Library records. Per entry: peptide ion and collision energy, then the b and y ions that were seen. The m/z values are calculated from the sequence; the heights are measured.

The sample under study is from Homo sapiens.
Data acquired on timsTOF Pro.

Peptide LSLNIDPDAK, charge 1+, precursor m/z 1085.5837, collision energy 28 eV
430.2296 = 59 "y4"
545.2566 = 70 "y5"
656.3614 = 61 "b6"
658.3406 = 30 "y6"
868.4411 = 100 "b8"

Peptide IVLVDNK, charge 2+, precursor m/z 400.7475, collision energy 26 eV
213.1598 = 38 "b2"
261.1557 = 22 "y2"
376.1827 = 26 "y3"
475.2511 = 51 "y4"
588.3351 = 100 "y5"
687.4036 = 28 "y6"

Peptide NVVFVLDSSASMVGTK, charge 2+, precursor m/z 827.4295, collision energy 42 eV
305.1819 = 7 "y3"
313.1870 = 88 "b3"
404.2504 = 19 "y4"
460.2554 = 38 "b4"
559.3239 = 68 "b5"
622.3229 = 73 "y6"
693.3600 = 55 "y7"
780.3920 = 53 "y8"
787.4349 = 88 "b7"
867.4241 = 75 "y9"
874.4669 = 53 "b8"
982.4510 = 100 "y10"
1095.5350 = 55 "y11"
1194.6035 = 76 "y12"
1341.6719 = 31 "y13"
1440.7402 = 38 "y14"